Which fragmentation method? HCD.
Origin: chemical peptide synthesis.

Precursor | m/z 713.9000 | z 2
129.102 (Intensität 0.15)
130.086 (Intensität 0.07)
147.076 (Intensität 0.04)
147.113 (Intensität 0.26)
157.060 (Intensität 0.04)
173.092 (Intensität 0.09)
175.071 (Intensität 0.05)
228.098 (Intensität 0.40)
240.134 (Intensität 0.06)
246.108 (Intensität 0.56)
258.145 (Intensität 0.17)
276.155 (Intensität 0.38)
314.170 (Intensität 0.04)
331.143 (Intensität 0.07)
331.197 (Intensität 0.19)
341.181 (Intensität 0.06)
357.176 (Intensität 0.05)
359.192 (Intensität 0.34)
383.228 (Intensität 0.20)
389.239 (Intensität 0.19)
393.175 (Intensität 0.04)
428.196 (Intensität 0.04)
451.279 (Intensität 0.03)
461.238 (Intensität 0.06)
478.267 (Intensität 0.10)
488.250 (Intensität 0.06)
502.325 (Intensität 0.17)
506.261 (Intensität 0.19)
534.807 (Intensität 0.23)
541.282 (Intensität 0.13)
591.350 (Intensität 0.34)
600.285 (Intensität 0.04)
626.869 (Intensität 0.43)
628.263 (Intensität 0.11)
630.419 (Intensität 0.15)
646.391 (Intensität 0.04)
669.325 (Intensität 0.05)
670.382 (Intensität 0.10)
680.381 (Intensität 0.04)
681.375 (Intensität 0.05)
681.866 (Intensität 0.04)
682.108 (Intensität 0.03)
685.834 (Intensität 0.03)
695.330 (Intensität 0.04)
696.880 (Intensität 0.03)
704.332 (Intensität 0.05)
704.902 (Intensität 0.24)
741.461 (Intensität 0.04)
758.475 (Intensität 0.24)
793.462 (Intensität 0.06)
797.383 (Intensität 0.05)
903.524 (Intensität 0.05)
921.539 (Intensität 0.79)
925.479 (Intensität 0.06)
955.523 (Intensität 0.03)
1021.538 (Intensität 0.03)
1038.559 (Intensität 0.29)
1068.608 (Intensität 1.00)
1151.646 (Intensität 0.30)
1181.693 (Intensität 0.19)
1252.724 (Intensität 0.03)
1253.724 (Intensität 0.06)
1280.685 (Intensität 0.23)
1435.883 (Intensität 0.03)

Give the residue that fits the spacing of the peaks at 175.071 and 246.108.
A difference of 71.037 is observed; it matches alanine (A), residue mass 71.037.

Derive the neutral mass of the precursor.
1425.785 Da, the result of (m/z minus 1.00728) times 2.

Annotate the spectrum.
y1 +K: 147.113
y2 +E: 276.155
y3 +I: 389.239
y4 +L: 502.325
y5 +K: 630.419
y6 +Q: 758.475
y7 +Y: 921.539
y8 +F: 1068.608
y8 2+: 534.807
y9 +L: 1181.693
y9 2+: 591.350
y10 +A: 1252.724
y10 2+: 626.869
y11 2+ +S: 670.382
b2 +SS: 175.071
b3 +A: 246.108
b4 +L: 359.192
b5 +F: 506.261
b6 +Y: 669.325
b7 +Q: 797.383
b8 +K: 925.479
b9 +L: 1038.559
b10 +I: 1151.646
b11 +E: 1280.685
y1-H2O: 129.102
y1-NH3: 130.086
y2-H2O: 258.145
y7-H2O: 903.524
b2-H2O: 157.060
b3-H2O: 228.098
b4-H2O: 341.181
b5-H2O: 488.250
b9-NH3: 1021.538
a2: 147.076
a4: 331.197
a5: 478.267
p-H2O 2+: 704.902

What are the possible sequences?
SSALFYQKLIEK (0.99)

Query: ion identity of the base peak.
m/z 1068.608 represents y8, namely the last 8 residues (FYQKLIEK), charge 1+.

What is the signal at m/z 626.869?
The peak at m/z 626.869 is assigned to y10 2+, which represents the last 10 residues (ALFYQKLIEK), charge 2+.

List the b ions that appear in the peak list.
b2, b3, b4, b5, b6, b7, b8, b9, b10 and b11.